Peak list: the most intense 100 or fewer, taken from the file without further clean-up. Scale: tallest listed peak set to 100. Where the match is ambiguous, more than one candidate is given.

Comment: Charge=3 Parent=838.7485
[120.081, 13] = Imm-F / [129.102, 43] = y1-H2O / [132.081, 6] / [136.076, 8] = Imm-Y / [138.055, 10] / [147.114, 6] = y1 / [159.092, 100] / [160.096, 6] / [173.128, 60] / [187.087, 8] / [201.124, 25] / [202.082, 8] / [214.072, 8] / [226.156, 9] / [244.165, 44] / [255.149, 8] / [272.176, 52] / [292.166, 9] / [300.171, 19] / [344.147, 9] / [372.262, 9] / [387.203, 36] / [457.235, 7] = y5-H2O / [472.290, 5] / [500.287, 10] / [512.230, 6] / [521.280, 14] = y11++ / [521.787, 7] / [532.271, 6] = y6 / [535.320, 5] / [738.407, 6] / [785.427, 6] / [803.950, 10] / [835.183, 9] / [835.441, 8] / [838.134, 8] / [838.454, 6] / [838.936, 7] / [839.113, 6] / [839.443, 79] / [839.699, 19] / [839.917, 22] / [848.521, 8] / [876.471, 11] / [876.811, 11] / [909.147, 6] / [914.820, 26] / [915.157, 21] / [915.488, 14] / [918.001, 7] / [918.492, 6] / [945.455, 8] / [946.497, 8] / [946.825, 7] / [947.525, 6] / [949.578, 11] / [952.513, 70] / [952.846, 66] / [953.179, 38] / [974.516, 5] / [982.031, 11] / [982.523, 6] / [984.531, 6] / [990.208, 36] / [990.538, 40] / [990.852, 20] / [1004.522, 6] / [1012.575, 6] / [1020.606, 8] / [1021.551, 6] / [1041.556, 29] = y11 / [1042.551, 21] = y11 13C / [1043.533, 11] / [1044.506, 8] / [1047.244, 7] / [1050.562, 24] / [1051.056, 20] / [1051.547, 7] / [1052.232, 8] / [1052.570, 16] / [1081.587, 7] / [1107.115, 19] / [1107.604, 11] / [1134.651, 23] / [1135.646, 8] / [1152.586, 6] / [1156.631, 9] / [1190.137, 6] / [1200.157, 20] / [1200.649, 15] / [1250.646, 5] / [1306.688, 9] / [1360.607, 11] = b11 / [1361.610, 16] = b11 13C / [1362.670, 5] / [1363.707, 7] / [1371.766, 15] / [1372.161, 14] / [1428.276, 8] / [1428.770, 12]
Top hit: YRDFQSFVMADIPGIIEGAAEGK, probability 85%; else other, probability 15%
Modified residues: none
Formula: C113H172N28O35S
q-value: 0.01
Protein's organism: Cellulophaga lytica
Measured neutral mass: 2513.224 Da
Order taken from the database: Y1-D11, P13-E17, G18-G22

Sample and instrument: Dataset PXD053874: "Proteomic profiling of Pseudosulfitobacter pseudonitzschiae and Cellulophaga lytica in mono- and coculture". The study's record names Cellulophaga lytica and Pseudosulfitobacter pseudonitzschiae. Sample details: material: cells from agar colonies; medium: RMAR agar (1.2% agar). Cleavage enzyme: trypsin. Mass spectrometer Orbitrap Exploris 480, fragmentation HCD.